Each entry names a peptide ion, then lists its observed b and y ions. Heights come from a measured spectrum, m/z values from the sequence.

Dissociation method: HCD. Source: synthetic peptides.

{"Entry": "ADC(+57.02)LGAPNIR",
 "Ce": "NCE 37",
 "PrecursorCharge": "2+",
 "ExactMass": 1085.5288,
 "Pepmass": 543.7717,
 "mz": [175.119, 187.071, 288.203, 347.102, 499.299, 570.336, 627.357, 740.441, 900.472],
 "intensity": [0.080, 0.070, 0.020, 0.190, 0.330, 0.110, 1.000, 0.300, 0.070],
 "ann": ["y1", "b2", "y2", "b3", "y4", "y5", "y6", "y7", "y8"]}

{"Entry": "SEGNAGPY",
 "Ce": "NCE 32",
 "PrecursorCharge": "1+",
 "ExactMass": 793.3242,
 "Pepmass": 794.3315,
 "mz": [182.081, 217.082, 274.103, 279.134, 336.155, 388.146, 407.193, 459.183, 516.205, 521.235, 578.257, 613.258],
 "intensity": [0.080, 0.060, 0.030, 1.000, 0.390, 0.140, 0.110, 0.340, 0.290, 0.030, 0.130, 0.070],
 "ann": ["y1", "b2", "b3", "y2", "y3", "b4", "y4", "b5", "b6", "y5", "y6", "b7"]}

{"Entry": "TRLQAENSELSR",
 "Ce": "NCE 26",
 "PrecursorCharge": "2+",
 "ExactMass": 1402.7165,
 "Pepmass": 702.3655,
 "mz": [175.119, 258.156, 262.151, 371.240, 375.235, 515.252, 699.378, 705.353, 834.395, 905.432, 1029.496, 1033.491, 1142.580, 1146.575, 1229.612],
 "intensity": [0.600, 0.240, 0.170, 0.110, 0.700, 0.130, 0.570, 0.630, 0.180, 0.510, 1.000, 0.190, 0.400, 0.700, 0.480],
 "ann": ["y1", "b2", "y2", "b3", "y3", "b9 2+", "b6", "y6", "y7", "y8", "b9", "y9", "b10", "y10", "b11"]}

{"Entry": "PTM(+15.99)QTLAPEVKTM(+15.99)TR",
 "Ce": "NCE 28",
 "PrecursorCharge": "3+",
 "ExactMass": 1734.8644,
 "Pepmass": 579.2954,
 "mz": [199.108, 326.676, 376.210, 474.202, 489.258, 524.250, 524.776, 575.249, 581.318, 631.842, 652.345, 688.333, 695.872, 751.413, 759.371, 769.389, 819.913, 977.508, 985.466, 1048.546],
 "intensity": [0.200, 0.133, 0.333, 0.133, 1.000, 0.333, 0.267, 0.133, 0.200, 0.267, 0.267, 0.133, 0.267, 0.133, 0.267, 0.400, 0.267, 0.400, 0.133, 0.067],
 "ann": ["b2", "y5 2+", "y6 2+", "b4", "y8 2+", "y4", "y9 2+", "b5", "y10 2+", "y11 2+", "y5", "b6", "y12 2+", "y6", "b7", "y13 2+", "y14 2+", "y8", "b9", "y9"]}

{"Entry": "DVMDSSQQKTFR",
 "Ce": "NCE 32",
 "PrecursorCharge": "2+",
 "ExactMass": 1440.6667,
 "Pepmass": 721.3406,
 "mz": [175.119, 215.103, 322.187, 346.143, 423.235, 461.170, 491.259, 548.773, 551.330, 614.293, 663.827, 679.389, 807.447, 894.479, 981.511, 1096.538, 1227.579],
 "intensity": [0.160, 0.650, 0.130, 0.120, 0.350, 0.110, 0.440, 0.270, 0.250, 0.710, 0.120, 0.320, 0.260, 0.350, 0.740, 1.000, 0.770],
 "ann": ["y1", "b2", "y2", "b3", "y3", "b4", "y8 2+", "y9 2+", "y4", "y10 2+", "y11 2+", "y5", "y6", "y7", "y8", "y9", "y10"]}

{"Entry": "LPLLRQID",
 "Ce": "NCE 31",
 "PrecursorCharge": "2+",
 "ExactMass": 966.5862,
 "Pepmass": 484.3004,
 "mz": [134.045, 211.144, 247.129, 324.228, 361.240, 379.232, 427.758, 531.289, 593.413, 644.373, 721.472, 757.457, 854.509],
 "intensity": [0.050, 0.290, 0.030, 0.050, 0.170, 0.010, 1.000, 0.150, 0.010, 0.710, 0.130, 0.900, 0.650],
 "ann": ["y1", "b2", "y2", "b3", "b6 2+", "y6 2+", "y7 2+", "y4", "b5", "y5", "b6", "y6", "y7"]}

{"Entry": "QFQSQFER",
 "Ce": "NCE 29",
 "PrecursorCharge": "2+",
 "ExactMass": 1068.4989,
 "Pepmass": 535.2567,
 "mz": [175.119, 276.134, 304.162, 397.693, 404.193, 451.230, 471.227, 491.225, 579.289, 666.321, 794.379, 941.448],
 "intensity": [0.210, 0.170, 0.160, 0.030, 0.040, 0.370, 0.010, 0.020, 0.230, 1.000, 0.690, 0.120],
 "ann": ["y1", "b2", "y2", "y6 2+", "b3", "y3", "y7 2+", "b4", "y4", "y5", "y6", "y7"]}

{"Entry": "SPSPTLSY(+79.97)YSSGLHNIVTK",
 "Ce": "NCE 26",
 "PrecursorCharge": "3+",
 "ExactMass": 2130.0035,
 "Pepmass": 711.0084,
 "mz": [147.113, 185.092, 248.160, 272.124, 347.229, 356.211, 369.177, 484.780, 574.356, 731.342, 774.858, 831.400, 881.924, 892.898, 930.451, 942.432, 973.967],
 "intensity": [0.080, 0.280, 0.110, 0.150, 0.080, 0.030, 0.020, 0.020, 0.060, 0.030, 0.270, 0.190, 0.150, 0.040, 1.000, 0.070, 0.400],
 "ann": ["y1", "b2", "y2", "b3", "y3", "y6 2+", "b4", "y9 2+", "y5", "y12 2+", "y13 2+", "y14 2+", "y15 2+", "b16 2+", "y16 2+", "b17 2+", "y17 2+"]}

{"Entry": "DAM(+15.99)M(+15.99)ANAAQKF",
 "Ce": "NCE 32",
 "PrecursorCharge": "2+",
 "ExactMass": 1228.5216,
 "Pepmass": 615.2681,
 "mz": [166.086, 187.071, 294.181, 334.107, 422.240, 448.718, 481.142, 493.277, 522.236, 552.179, 557.755, 564.314, 666.222, 678.357, 737.259, 749.394, 808.296, 896.429, 936.355, 1043.465],
 "intensity": [0.090, 0.200, 1.000, 0.650, 0.200, 0.030, 0.210, 0.280, 0.250, 0.160, 0.030, 0.250, 0.080, 0.440, 0.230, 0.550, 0.100, 0.430, 0.040, 0.080],
 "ann": ["y1", "b2", "y2", "b3", "y3", "y8 2+", "b4", "y4", "y9 2+", "b5", "y10 2+", "y5", "b6", "y6", "b7", "y7", "b8", "y8", "b9", "y9"]}

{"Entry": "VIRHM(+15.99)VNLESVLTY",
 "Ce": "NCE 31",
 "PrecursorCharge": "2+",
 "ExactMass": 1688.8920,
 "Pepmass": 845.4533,
 "mz": [182.081, 213.160, 283.129, 369.261, 396.213, 433.737, 490.279, 506.320, 554.800, 598.316, 647.850, 653.355, 704.392, 752.424, 754.916, 866.466, 979.551, 1108.593, 1195.625, 1294.694, 1407.778],
 "intensity": [0.177, 0.088, 0.265, 0.044, 0.029, 0.206, 0.279, 0.029, 0.544, 1.000, 0.265, 0.044, 0.147, 0.088, 0.059, 0.074, 0.059, 0.103, 0.103, 0.177, 0.088],
 "ann": ["y1", "b2", "y2", "b3", "y3", "b7 2+", "b8 2+", "b4", "b9 2+", "b10 2+", "b11 2+", "b5", "b12 2+", "b6", "b13 2+", "b7", "b8", "b9", "b10", "b11", "b12"]}

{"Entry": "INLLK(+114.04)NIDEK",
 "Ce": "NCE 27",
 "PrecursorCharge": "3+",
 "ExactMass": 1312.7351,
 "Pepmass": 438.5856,
 "mz": [147.113, 228.134, 252.637, 276.155, 309.658, 341.218, 348.724, 391.182, 430.727, 454.302, 487.269, 504.266, 543.811, 600.833, 618.309, 696.440, 810.483, 860.447, 973.531],
 "intensity": [0.190, 1.000, 0.020, 0.590, 0.010, 0.530, 0.020, 0.680, 0.220, 0.070, 0.370, 0.270, 0.440, 0.240, 0.610, 0.060, 0.050, 0.310, 0.220],
 "ann": ["y1", "b2", "y4 2+", "y2", "y5 2+", "b3", "b5 2+", "y3", "y6 2+", "b4", "y7 2+", "y4", "y8 2+", "y9 2+", "y5", "b5", "b6", "y6", "y7"]}